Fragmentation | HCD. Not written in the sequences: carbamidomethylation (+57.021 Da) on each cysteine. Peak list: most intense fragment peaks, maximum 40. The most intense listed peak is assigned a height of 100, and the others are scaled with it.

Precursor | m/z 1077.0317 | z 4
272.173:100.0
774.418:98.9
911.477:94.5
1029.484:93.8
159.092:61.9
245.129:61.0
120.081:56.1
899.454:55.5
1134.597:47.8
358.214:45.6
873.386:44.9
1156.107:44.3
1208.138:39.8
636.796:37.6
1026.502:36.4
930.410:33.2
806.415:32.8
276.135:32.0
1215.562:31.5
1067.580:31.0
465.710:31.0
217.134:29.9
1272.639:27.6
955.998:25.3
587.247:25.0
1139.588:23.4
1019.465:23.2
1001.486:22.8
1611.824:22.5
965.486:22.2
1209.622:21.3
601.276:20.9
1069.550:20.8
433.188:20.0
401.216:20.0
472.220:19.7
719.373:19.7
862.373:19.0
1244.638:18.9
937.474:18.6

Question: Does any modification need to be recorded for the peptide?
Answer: Yes, the peptide bears oxidation on M2.

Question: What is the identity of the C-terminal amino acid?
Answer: Arginine, written R.

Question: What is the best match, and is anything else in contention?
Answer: RM[Oxidation]EPAGSQGVWGLDDFQFLPFIWGSSQLIDHPYLEPR
Confidence: very strong

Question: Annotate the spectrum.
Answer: imm. F 120.081, imm. W 159.092, int. PF-CO 217.134, int. PF 245.129, y2 272.173, int. FQ 276.135, int. FLP 358.214, y3 401.216, b3 433.188, b9²⁺ 465.710, int. WGLD 472.220, b5 601.276, b12²⁺ 636.796, y6 774.418, y14²⁺ 806.415, b8 873.386, y15²⁺ 899.454, y7 911.477, b9 930.410, y16²⁺ 955.998, b10-CH4SO 965.486, a10 1001.486, b18²⁺ 1019.465, y8 1026.502, b10 1029.484, y18-NH3²⁺ 1069.550, y19²⁺ 1134.597, y9 1139.588, y20²⁺ 1208.138, b11 1215.562, y14 1611.824

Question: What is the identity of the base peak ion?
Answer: The identity of the m/z 272.173 peak is y2: the last 2 residues (PR), charge 1+.